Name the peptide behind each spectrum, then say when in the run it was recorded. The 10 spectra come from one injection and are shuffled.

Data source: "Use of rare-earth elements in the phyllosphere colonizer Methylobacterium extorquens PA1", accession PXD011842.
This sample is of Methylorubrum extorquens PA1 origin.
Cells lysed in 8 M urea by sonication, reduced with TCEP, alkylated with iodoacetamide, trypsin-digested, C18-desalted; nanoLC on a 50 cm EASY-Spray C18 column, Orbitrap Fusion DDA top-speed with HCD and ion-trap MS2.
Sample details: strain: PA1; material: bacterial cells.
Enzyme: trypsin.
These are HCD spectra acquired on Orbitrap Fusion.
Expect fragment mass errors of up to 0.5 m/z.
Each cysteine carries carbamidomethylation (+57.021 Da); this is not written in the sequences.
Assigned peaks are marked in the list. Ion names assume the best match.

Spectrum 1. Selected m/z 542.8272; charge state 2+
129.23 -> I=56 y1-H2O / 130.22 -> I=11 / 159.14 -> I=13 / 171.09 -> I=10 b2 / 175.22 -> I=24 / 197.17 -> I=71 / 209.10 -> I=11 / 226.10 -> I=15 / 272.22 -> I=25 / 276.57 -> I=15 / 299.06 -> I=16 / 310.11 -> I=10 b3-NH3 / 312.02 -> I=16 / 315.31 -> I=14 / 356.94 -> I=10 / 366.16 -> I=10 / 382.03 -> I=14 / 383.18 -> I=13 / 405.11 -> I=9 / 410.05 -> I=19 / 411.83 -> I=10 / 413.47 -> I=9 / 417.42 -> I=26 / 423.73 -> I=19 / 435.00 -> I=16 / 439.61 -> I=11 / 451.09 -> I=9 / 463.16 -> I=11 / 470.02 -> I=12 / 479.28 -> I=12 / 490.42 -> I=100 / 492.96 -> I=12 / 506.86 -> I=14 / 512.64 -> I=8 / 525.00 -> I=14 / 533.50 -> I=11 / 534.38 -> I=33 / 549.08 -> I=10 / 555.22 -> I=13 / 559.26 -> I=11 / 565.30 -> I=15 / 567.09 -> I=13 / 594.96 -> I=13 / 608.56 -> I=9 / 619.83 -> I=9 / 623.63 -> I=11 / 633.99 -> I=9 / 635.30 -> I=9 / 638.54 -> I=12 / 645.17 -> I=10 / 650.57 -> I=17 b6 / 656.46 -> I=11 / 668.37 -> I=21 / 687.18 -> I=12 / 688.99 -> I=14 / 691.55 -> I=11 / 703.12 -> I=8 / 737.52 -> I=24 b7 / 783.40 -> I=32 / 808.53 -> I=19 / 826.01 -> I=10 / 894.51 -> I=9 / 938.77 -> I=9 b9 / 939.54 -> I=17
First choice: VARLPISSNK
Conf.: very likely
Eluted at 20.7 min

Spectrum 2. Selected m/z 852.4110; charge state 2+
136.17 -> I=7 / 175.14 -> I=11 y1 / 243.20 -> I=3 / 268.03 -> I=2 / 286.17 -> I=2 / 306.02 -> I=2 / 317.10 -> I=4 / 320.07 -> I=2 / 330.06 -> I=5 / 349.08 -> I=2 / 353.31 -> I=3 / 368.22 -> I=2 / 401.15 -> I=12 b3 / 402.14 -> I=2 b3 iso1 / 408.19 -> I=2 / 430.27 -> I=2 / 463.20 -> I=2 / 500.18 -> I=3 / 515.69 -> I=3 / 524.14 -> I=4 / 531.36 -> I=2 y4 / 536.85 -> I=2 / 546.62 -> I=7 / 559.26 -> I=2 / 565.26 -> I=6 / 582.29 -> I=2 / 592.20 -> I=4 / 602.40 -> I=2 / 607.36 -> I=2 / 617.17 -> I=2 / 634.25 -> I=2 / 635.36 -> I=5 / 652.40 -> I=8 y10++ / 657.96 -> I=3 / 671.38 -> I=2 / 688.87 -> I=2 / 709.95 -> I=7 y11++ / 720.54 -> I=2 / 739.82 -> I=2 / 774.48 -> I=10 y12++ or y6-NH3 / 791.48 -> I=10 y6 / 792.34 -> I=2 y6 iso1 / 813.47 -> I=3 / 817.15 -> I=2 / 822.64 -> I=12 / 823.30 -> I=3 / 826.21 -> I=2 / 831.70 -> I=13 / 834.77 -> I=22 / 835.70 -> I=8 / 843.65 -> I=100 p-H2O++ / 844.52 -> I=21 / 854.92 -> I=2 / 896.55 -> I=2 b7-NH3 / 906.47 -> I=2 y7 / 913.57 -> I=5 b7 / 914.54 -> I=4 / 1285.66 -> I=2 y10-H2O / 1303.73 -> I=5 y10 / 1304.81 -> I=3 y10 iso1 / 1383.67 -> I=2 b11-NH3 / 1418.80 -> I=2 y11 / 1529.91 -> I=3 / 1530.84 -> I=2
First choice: REDQRIDMEQVER
Conf.: near certain
Eluted at 25.6 min

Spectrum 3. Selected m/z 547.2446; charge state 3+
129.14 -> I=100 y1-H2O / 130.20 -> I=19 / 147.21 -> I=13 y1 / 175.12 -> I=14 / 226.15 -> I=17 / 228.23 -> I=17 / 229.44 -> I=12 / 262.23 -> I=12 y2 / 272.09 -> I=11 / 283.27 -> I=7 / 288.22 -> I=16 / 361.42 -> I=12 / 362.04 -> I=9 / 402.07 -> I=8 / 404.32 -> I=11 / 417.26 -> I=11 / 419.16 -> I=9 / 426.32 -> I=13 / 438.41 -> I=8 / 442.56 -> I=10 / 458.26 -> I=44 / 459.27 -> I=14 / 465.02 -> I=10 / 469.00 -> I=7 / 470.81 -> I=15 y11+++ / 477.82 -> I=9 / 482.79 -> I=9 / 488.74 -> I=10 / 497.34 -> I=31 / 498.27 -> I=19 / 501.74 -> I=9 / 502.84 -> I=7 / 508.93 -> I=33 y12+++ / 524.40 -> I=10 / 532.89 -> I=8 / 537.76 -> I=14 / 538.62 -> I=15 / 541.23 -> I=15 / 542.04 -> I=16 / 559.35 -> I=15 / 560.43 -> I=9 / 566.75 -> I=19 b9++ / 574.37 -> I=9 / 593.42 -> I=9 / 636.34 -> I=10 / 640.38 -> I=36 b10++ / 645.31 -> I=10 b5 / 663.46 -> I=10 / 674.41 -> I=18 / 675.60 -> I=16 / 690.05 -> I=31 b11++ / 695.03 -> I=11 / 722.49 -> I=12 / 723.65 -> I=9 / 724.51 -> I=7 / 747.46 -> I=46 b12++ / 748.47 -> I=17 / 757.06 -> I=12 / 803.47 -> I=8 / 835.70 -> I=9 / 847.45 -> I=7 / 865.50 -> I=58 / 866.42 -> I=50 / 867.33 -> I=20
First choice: DDREERDSEFVDK
Conf.: near certain
Eluted at 19.4 min

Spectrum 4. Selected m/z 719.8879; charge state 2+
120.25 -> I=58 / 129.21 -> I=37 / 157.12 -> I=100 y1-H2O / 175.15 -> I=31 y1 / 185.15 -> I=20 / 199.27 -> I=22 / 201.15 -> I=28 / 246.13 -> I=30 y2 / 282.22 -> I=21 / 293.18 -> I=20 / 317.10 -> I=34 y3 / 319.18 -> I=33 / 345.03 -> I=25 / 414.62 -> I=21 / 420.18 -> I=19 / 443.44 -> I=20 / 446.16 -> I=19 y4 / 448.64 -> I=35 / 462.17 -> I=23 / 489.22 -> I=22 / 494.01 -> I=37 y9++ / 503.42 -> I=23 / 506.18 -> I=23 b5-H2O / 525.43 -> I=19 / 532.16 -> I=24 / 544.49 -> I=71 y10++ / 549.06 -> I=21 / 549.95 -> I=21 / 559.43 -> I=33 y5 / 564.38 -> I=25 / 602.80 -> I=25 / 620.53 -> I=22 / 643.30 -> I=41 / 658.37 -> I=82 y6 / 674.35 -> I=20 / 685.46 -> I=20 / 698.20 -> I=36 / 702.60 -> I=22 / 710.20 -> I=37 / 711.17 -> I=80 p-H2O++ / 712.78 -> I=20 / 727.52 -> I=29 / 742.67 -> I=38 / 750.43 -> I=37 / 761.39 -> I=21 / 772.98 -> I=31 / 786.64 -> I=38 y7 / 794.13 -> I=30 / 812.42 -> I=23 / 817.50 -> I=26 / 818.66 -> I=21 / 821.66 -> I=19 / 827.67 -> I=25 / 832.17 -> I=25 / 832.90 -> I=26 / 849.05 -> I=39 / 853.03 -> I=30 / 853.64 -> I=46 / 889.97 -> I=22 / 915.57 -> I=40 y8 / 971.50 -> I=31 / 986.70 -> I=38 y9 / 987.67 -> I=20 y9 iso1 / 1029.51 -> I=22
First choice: FGFTAEKVIEAAR
Conf.: near certain
Eluted at 56.9 min

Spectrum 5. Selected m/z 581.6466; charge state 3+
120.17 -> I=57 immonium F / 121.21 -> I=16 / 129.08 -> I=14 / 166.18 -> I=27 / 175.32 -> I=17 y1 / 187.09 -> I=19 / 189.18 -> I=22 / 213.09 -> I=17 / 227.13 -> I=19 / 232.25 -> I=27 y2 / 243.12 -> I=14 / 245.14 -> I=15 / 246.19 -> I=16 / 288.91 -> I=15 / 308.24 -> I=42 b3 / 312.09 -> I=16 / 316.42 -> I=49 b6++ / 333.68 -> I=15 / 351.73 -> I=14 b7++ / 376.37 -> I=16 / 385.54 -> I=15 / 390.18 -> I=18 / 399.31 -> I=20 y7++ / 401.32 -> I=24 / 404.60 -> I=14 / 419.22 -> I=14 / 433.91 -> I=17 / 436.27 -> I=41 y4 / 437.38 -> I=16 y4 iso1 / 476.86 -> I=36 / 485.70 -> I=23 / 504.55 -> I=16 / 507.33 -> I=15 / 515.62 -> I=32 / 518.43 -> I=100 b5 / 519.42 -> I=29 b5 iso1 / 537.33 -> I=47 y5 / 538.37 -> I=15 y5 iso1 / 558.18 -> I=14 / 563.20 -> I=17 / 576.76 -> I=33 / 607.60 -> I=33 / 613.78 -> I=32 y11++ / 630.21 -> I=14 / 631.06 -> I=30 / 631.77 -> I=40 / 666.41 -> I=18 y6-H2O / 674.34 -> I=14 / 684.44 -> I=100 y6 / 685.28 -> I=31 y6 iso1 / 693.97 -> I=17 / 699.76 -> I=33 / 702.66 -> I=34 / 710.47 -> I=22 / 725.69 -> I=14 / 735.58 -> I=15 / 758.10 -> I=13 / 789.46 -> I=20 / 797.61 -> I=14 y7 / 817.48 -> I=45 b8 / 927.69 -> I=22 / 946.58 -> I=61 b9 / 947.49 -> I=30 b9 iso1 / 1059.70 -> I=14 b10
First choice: HGLPLIADEIFTGFGR
Conf.: near certain
Eluted at 90.2 min

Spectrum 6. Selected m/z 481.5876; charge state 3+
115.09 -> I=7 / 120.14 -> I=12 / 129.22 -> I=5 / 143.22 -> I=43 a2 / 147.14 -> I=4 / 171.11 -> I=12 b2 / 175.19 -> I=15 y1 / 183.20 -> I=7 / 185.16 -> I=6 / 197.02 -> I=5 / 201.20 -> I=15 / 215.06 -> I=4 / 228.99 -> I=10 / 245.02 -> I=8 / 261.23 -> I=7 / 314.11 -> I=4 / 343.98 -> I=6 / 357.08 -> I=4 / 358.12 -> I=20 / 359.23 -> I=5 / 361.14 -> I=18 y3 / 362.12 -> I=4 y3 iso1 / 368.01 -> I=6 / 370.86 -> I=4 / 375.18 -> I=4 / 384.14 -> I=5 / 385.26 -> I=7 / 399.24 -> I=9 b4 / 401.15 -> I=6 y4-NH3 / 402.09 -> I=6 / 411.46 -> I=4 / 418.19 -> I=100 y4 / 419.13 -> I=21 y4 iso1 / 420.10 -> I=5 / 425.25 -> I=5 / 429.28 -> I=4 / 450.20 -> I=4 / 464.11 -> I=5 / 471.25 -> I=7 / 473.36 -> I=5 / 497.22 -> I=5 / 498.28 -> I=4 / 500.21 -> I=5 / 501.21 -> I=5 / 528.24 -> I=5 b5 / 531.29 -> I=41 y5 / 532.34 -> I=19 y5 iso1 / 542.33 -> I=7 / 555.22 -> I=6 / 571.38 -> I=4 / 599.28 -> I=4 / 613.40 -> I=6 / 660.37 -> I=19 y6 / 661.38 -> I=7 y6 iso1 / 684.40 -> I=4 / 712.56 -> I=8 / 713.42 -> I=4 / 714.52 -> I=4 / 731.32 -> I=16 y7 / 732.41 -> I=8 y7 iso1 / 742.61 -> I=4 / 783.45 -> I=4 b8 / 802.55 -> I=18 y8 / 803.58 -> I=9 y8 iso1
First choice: AVLDELAAELGGER
Conf.: near certain
Eluted at 87.5 min

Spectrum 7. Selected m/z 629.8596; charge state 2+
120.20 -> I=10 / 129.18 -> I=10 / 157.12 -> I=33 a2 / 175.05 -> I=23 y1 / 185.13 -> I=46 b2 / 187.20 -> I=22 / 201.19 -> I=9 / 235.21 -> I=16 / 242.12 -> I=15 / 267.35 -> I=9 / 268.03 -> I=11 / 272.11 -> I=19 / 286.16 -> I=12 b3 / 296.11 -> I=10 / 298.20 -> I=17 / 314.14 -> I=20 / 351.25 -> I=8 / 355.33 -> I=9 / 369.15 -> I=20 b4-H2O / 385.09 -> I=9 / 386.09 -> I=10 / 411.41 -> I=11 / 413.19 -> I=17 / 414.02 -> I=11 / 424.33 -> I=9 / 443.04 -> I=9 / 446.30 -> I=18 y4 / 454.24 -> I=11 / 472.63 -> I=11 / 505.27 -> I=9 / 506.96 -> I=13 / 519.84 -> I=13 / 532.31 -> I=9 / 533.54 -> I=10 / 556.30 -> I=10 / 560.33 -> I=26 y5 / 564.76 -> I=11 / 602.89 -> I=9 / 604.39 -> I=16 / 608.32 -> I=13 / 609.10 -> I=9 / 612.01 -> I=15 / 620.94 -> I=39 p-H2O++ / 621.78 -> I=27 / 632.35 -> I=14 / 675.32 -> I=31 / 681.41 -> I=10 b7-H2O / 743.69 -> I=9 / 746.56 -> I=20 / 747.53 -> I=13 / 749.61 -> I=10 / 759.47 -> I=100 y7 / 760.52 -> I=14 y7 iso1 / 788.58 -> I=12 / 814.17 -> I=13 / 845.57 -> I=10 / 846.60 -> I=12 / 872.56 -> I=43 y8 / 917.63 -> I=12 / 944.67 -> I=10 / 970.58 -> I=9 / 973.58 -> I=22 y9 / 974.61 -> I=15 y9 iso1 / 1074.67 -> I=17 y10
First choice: LATTLQANTGLR
Conf.: near certain
Eluted at 41.8 min

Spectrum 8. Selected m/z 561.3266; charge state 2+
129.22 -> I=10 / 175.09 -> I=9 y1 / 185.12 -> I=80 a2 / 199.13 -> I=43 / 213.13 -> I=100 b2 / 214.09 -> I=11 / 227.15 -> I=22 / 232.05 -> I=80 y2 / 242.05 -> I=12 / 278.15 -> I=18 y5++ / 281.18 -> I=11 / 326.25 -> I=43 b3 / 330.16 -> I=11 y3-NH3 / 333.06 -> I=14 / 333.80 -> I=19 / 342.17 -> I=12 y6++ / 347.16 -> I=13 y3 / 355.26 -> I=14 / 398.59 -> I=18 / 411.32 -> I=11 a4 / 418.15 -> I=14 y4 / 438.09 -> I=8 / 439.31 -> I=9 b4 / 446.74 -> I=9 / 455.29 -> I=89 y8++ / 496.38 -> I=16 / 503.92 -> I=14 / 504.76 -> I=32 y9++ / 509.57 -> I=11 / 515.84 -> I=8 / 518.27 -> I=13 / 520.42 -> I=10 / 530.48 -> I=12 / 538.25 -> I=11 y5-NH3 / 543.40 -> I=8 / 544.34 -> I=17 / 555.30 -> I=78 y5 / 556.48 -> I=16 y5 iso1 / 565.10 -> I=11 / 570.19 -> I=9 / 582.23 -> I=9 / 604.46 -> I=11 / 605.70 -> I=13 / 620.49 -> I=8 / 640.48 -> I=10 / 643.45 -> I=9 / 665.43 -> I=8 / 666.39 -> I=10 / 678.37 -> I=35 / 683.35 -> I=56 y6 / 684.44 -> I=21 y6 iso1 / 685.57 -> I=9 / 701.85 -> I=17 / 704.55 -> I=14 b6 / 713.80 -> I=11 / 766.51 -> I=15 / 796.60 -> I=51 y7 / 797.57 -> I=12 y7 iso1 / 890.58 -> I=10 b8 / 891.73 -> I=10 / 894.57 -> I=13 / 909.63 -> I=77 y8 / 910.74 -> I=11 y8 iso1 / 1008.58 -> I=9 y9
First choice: LVLLQHADGR
Conf.: near certain
Eluted at 33.3 min

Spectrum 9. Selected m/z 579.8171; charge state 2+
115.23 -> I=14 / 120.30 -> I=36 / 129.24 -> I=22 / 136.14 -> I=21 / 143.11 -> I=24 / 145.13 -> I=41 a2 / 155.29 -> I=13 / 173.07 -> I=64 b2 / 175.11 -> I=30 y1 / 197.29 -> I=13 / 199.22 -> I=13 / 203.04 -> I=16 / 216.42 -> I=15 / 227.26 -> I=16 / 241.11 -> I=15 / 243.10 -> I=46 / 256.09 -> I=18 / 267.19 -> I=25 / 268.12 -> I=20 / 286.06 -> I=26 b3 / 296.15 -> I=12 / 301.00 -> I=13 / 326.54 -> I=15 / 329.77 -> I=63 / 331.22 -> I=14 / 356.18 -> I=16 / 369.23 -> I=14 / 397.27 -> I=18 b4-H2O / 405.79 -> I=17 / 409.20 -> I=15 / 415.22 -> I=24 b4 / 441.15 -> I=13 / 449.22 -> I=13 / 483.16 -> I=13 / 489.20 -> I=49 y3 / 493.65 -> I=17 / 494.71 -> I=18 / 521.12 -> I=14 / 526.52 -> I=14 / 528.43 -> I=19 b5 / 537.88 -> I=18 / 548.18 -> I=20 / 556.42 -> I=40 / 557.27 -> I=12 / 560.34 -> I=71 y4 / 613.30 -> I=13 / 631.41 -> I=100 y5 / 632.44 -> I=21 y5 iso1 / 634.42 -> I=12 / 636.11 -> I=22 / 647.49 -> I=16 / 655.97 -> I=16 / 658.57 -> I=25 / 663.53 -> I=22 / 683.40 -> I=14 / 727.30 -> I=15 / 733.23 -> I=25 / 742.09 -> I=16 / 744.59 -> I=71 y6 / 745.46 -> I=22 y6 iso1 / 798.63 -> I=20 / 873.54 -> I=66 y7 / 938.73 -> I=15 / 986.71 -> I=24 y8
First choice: TALELAAWQR
Conf.: near certain
Eluted at 59.7 min

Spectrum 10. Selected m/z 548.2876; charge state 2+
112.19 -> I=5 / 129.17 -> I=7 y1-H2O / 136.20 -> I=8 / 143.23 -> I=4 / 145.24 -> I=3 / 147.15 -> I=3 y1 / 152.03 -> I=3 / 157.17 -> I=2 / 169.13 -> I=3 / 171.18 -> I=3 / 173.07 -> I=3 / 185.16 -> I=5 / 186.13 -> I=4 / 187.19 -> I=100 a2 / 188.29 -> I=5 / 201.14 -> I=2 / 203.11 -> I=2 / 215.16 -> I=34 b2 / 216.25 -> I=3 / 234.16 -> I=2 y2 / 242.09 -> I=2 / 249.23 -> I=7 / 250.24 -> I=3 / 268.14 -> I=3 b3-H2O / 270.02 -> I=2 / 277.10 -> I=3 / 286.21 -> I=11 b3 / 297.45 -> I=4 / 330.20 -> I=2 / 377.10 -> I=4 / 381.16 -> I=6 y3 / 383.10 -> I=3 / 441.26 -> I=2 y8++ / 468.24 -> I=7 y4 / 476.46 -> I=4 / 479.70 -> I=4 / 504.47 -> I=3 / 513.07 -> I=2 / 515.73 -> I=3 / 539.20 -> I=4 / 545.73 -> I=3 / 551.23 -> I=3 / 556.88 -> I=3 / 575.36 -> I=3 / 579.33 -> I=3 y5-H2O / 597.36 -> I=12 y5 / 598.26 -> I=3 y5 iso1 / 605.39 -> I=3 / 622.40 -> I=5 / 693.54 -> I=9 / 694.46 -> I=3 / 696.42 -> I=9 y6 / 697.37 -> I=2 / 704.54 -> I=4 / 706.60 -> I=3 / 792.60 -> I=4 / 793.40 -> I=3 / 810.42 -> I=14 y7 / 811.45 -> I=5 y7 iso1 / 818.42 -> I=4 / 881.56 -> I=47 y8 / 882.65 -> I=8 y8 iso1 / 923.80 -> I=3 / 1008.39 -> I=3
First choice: TLANVESFSK
Conf.: near certain
Eluted at 40.6 min